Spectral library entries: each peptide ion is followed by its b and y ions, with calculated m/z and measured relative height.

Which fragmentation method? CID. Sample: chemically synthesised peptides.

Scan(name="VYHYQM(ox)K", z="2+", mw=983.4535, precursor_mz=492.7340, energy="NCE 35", peak_list={147.113: (5, "y1"), 263.139: (9, "b2"), 282.134: (2, "b4++"), 293.139: (1, "y4++"), 294.148: (7, "y2"), 346.164: (6, "b5++"), 361.668: (100, "y5++"), 400.198: (31, "b3"), 419.681: (12, "b6++"), 422.207: (13, "y3"), 443.200: (47, "y6++"), 563.261: (9, "b4"), 585.270: (30, "y4"), 691.320: (4, "b5"), 722.329: (51, "y5"), 838.355: (14, "b6")})

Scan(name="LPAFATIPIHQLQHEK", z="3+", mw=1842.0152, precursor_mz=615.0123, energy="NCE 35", peak_list={207.111: (1, "y3++"), 211.144: (4, "b2"), 271.140: (4, "y4++"), 276.155: (2, "y2"), 282.181: (5, "b3"), 413.214: (5, "y3"), 429.250: (6, "b4"), 460.241: (8, "y7++"), 500.287: (10, "b5"), 516.783: (3, "y8++"), 531.311: (5, "b10++"), 541.273: (5, "y4"), 565.309: (34, "y9++"), 595.340: (12, "b11++"), 601.334: (12, "b6"), 621.851: (2, "y10++"), 651.882: (2, "b12++"), 654.357: (5, "y5"), 672.375: (32, "y11++"), 707.894: (57, "y12++"), 714.419: (10, "b7"), 782.416: (20, "y6"), 784.441: (7, "b14++"), 811.471: (1, "b8"), 816.946: (100, "y14++"), 848.962: (5, "b15++"), 919.474: (3, "y7"), 924.555: (2, "b9"), 1032.558: (1, "y8"), 1061.614: (1, "b10"), 1129.611: (5, "y9"), 1189.673: (1, "b11"), 1242.695: (1, "y10"), 1302.757: (1, "b12"), 1414.780: (1, "y12")})

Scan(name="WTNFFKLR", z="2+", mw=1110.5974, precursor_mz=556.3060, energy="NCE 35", peak_list={175.119: (8, "y1"), 282.187: (1, "y4++"), 288.134: (32, "b2"), 288.203: (32, "y2"), 355.721: (4, "y5++"), 402.177: (7, "b3"), 412.708: (51, "b6++"), 412.742: (51, "y6++"), 416.298: (20, "y3"), 463.266: (37, "y7++"), 469.250: (4, "b7++"), 549.246: (11, "b4"), 563.366: (39, "y4"), 696.314: (6, "b5"), 710.435: (38, "y5"), 824.409: (100, "b6"), 824.478: (100, "y6"), 925.525: (23, "y7"), 937.493: (17, "b7")})

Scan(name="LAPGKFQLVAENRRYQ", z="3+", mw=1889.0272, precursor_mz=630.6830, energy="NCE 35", peak_list={185.128: (1, "b2"), 234.152: (1, "b5++"), 282.181: (1, "b3"), 310.140: (1, "y2"), 339.203: (1, "b4"), 368.696: (8, "y5++"), 371.716: (1, "b7++"), 428.258: (1, "b8++"), 466.241: (1, "y3"), 467.298: (1, "b5"), 468.736: (1, "y7++"), 518.270: (6, "y8++"), 574.812: (1, "y9++"), 577.832: (1, "b11++"), 614.366: (1, "b6"), 638.841: (3, "y10++"), 712.376: (23, "y11++"), 712.904: (23, "b13++"), 736.385: (1, "y5"), 742.425: (1, "b7"), 776.423: (5, "y12++"), 790.955: (1, "b14++"), 804.934: (17, "y13++"), 853.460: (100, "y14++"), 855.509: (1, "b8"), 865.427: (1, "y6"), 872.486: (2, "b15++"), 888.979: (2, "y15++"), 954.577: (1, "b9"), 1025.614: (1, "b10"), 1154.657: (1, "b11")})

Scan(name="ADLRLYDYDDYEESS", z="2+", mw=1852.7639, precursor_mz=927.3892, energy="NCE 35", peak_list={300.155: (1, "b3"), 322.124: (3, "y3"), 424.219: (1, "b7++"), 451.167: (4, "y4"), 456.257: (7, "b4"), 563.264: (1, "b9++"), 569.341: (7, "b5"), 614.230: (7, "y5"), 620.778: (1, "b10++"), 702.309: (10, "b11++"), 729.257: (4, "y6"), 732.404: (39, "b6"), 766.831: (21, "b12++"), 831.352: (100, "b13++"), 834.357: (6, "y13++"), 844.284: (10, "y7"), 847.431: (27, "b7"), 874.868: (78, "b14++"), 891.871: (6, "y14++"), 1007.348: (10, "y8"), 1010.494: (33, "b8"), 1122.375: (11, "y9"), 1125.521: (21, "b9"), 1240.548: (27, "b10"), 1285.438: (6, "y10"), 1398.522: (3, "y11"), 1403.611: (38, "b11"), 1532.654: (32, "b12"), 1554.623: (1, "y12"), 1661.697: (15, "b13"), 1667.707: (1, "y13")})

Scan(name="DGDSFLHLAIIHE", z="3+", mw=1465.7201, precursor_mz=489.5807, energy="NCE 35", peak_list={143.063: (1, "y2++"), 148.060: (1, "y1"), 173.056: (11, "b2"), 256.147: (2, "y4++"), 285.119: (10, "y2"), 288.083: (12, "b3"), 291.666: (1, "y5++"), 348.208: (2, "y6++"), 375.115: (8, "b4"), 386.667: (9, "b7++"), 398.203: (14, "y3"), 416.737: (39, "y7++"), 443.209: (7, "b8++"), 473.279: (58, "y8++"), 511.287: (28, "y4"), 522.183: (3, "b5"), 535.269: (9, "b10++"), 546.814: (71, "y9++"), 582.325: (18, "y5"), 590.330: (69, "y10++"), 635.267: (3, "b6"), 647.843: (100, "y11++"), 660.341: (9, "b12++"), 676.354: (44, "y12++"), 695.409: (15, "y6"), 772.326: (4, "b7"), 832.468: (3, "y7"), 885.410: (1, "b8"), 945.552: (1, "y8"), 956.447: (1, "b9"), 1069.531: (1, "b10"), 1092.620: (1, "y9"), 1182.615: (1, "b11")})

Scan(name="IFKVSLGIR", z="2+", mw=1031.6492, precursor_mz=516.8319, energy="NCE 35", peak_list={175.119: (6, "y1"), 261.160: (12, "b2"), 273.174: (1, "y5++"), 288.181: (4, "b5++"), 288.203: (4, "y2"), 344.723: (1, "b6++"), 345.224: (13, "y3"), 373.234: (3, "b7++"), 386.756: (100, "y7++"), 389.255: (16, "b3"), 458.309: (13, "y4"), 460.290: (43, "y8++"), 488.323: (64, "b4"), 545.341: (79, "y5"), 575.355: (6, "b5"), 644.409: (91, "y6"), 688.439: (8, "b6"), 745.461: (2, "b7"), 772.504: (55, "y7"), 858.545: (6, "b8"), 919.572: (3, "y8")})